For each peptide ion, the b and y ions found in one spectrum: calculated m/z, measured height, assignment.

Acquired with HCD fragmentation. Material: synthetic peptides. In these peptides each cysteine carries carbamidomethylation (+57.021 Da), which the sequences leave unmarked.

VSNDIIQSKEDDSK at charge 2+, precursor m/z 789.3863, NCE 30
147.113 = 15 = y1; 187.108 = 13 = b2; 234.145 = 62 = y2;
349.172 = 14 = y3; 416.178 = 59 = b4; 464.199 = 12 = y4;
529.262 = 27 = b5; 581.801 = 14 = y10^2; 593.241 = 21 = y5;
639.315 = 11 = y11^2; 642.346 = 4 = b6; 696.336 = 42 = y12^2;
721.336 = 14 = y6; 739.852 = 48 = y13^2; 808.368 = 47 = y7;
936.427 = 55 = y8; 1049.511 = 100 = y9; 1162.595 = 27 = y10;
1229.601 = 5 = b11; 1277.622 = 10 = y11; 1344.628 = 23 = b12;
1391.665 = 4 = y12

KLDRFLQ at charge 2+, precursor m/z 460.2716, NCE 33
147.076 = 22 = y1; 242.186 = 5 = b2; 257.161 = 2 = b4^2;
260.160 = 3 = y2; 330.695 = 5 = b5^2; 357.213 = 4 = b3;
387.237 = 25 = b6^2; 513.314 = 6 = b4; 563.330 = 15 = y4;
660.383 = 6 = b5; 678.357 = 65 = y5; 773.467 = 15 = b6;
791.441 = 100 = y6

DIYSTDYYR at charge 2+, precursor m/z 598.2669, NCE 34
175.119 = 19 = y1; 229.118 = 28 = b2; 338.182 = 8 = y2;
392.182 = 3 = b3; 479.214 = 1 = b4; 484.211 = 6 = y7^2;
501.246 = 51 = y3; 616.273 = 18 = y4; 717.320 = 37 = y5;
804.352 = 86 = y6; 967.416 = 100 = y7

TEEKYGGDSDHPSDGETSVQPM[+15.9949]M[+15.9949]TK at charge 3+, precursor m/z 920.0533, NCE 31
147.113 = 8 = y1; 231.098 = 90 = b2; 248.160 = 17 = y2;
360.140 = 45 = b3; 395.196 = 18 = y3; 488.235 = 16 = b4;
542.231 = 9 = y4; 610.247 = 23 = b11^2; 639.284 = 100 = y5;
651.298 = 42 = b5; 702.289 = 8 = b13^2; 708.320 = 8 = b6;
759.803 = 17 = b14^2; 767.343 = 17 = y6; 770.337 = 25 = y14^2;
838.866 = 10 = y15^2; 852.835 = 9 = b16^2; 880.368 = 14 = b8;
903.358 = 11 = b17^2; 939.896 = 6 = y17^2; 946.874 = 8 = b18^2;
953.443 = 14 = y8; 996.409 = 13 = b19^2; 997.409 = 4 = y18^2;
1054.431 = 40 = y20^2; 1060.438 = 27 = b20^2; 1082.427 = 36 = b10;
1135.962 = 33 = y21^2; 1219.486 = 43 = b11; 1240.555 = 16 = y11;
1355.582 = 6 = y12; 1442.614 = 5 = y13; 1539.667 = 17 = y14

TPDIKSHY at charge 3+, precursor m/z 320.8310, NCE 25
182.081 = 12 = y1; 199.108 = 5 = b2; 267.637 = 2 = y4^2;
314.135 = 17 = b3; 319.140 = 11 = y2; 324.179 = 27 = y5^2;
381.693 = 8 = y6^2; 390.206 = 1 = b7^2; 406.172 = 22 = y3;
430.219 = 100 = y7^2; 534.267 = 31 = y4; 647.351 = 21 = y5;
762.378 = 26 = y6